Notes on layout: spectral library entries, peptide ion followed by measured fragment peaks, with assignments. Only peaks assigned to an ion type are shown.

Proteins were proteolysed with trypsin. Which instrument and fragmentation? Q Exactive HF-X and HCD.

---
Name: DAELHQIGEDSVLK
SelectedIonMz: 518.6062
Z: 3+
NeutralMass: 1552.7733
peaks:
  102.057: 127  # Imm-E
  110.073: 266  # Imm-H
  129.104: 282  # y1-H2O
  130.088: 140  # y1-NH3
  147.115: 313  # y1
  159.079: 1000  # a2
  187.074: 422  # b2
  215.142: 85  # y4-NH3^2
  243.137: 114  # internal EL
  251.154: 169  # internal LH
  260.200: 220  # y2
  266.129: 97  # internal HQ
  379.214: 119  # internal LHQ
  380.197: 132  # internal ELH
  446.304: 128  # y4
  508.260: 94  # internal ELHQ
  561.333: 132  # y5
  563.306: 279  # y10^2
  619.848: 103  # y11^2
  675.367: 119  # y12-H2O^2
  684.372: 127  # y12^2
  690.375: 96  # y6
  694.326: 90  # b6
  747.399: 402  # y7
  860.485: 186  # y8
  971.517: 87  # y9-NH3
  988.545: 120  # y9
Posterior probability: 99%

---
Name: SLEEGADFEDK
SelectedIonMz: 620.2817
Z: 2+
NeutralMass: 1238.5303
peaks:
  102.057: 372  # Imm-E
  120.083: 257  # Imm-F
  129.104: 274  # y1-H2O
  147.115: 257  # y1
  173.131: 1000  # a2
  201.126: 393  # b2
  244.096: 134  # internal GAD
  262.141: 98  # y2
  312.160: 286  # b3-H2O
  330.170: 83  # b3
  538.258: 134  # y4
  653.281: 118  # y5
  781.348: 291  # y7
  910.392: 188  # y8
  1021.423: 95  # y9-H2O
  1039.435: 272  # y9
Posterior probability: 99%

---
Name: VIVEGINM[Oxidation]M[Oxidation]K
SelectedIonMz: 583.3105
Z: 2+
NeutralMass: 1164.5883
peaks:
  102.057: 60  # Imm-E
  104.055: 106  # Imm-M
  129.104: 67  # y1-H2O
  147.115: 71  # y1
  185.168: 1000  # a2
  201.126: 422  # internal VE-CO
  213.163: 685  # b2
  229.122: 521  # internal VE
  277.122: 166  # y2-NH3
  312.233: 89  # b3
  377.191: 50  # y3-CH4SO
  491.234: 65  # y4-CH4SO
  555.234: 112  # y4
  661.343: 168  # y6-CH4SO
  725.342: 275  # y6
  790.386: 147  # y7-CH4SO
  854.388: 200  # y7
  889.459: 307  # y8-CH4SO
  953.456: 282  # y8
Posterior probability: 99%

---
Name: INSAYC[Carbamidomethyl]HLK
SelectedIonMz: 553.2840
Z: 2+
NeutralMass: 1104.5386
peaks:
  110.073: 163  # Imm-H
  129.104: 103  # y1-H2O
  136.078: 148  # Imm-Y
  147.115: 171  # y1
  200.143: 158  # a2
  202.085: 158  # internal NS
  211.111: 292  # b2-NH3
  228.138: 566  # b2
  251.155: 104  # internal HL
  260.201: 108  # y2
  297.160: 113  # b3-H2O
  315.170: 134  # b3
  397.262: 263  # y3
  439.717: 116  # y7^2
  487.733: 168  # y8-H2O^2
  488.228: 149  # y8-NH3^2
  496.741: 137  # y8^2
  557.296: 334  # y4
  720.360: 608  # y5
  791.396: 349  # y6
  878.431: 1000  # y7
  975.449: 218  # y8-NH3
  992.475: 579  # y8
Posterior probability: 99%

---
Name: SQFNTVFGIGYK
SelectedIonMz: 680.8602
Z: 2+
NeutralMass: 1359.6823
peaks:
  120.083: 258  # Imm-F
  129.104: 143  # y1-H2O
  130.089: 79  # y1-NH3
  136.078: 287  # Imm-Y
  147.115: 183  # y1
  199.074: 134  # b2-NH3
  201.126: 131  # internal TV
  216.101: 1000  # b2
  262.123: 80  # internal FN
  363.170: 154  # b3
  367.203: 276  # y3
  480.290: 79  # y4
  537.311: 238  # y5
  684.381: 341  # y6
  783.452: 148  # y7
  884.502: 186  # y8
  998.545: 224  # y9
  1145.615: 393  # y10
Posterior probability: 99%